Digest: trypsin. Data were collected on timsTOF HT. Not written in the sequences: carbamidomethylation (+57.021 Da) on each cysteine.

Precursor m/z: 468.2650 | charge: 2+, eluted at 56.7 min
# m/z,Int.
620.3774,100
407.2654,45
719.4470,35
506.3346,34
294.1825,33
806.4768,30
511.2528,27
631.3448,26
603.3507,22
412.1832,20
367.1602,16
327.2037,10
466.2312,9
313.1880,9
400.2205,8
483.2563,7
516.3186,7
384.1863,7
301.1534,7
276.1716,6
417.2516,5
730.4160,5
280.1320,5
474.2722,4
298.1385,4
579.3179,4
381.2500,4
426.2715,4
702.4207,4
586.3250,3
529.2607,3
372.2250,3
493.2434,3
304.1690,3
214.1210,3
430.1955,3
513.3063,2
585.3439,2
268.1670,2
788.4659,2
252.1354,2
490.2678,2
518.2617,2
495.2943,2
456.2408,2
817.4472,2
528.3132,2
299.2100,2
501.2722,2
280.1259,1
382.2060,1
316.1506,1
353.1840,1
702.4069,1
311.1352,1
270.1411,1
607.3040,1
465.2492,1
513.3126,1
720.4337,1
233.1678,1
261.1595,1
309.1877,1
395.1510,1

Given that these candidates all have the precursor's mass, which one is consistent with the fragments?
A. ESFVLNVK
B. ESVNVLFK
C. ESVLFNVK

B.

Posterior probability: 99%
Peak labels: internal VN = 214.12 | internal LF = 261.16 | y2-H2O = 276.17 | y2 = 294.18 | b3-H2O = 298.14 | internal SVN = 301.15 | internal VNV = 313.19 | b3 = 316.15 | internal NVL = 327.20 | internal SVNV = 400.22 | y3 = 407.27 | b4-H2O = 412.18 | internal VNVL = 426.27 | b4 = 430.20 | internal NVLF = 474.27 | y4 = 506.33 | b5-H2O = 511.25 | b5 = 529.26 | y5-NH3 = 603.35 | y5 = 620.38 | y6-NH3 = 702.42 | y6 = 719.45 | y7-H2O = 788.47 | y7 = 806.48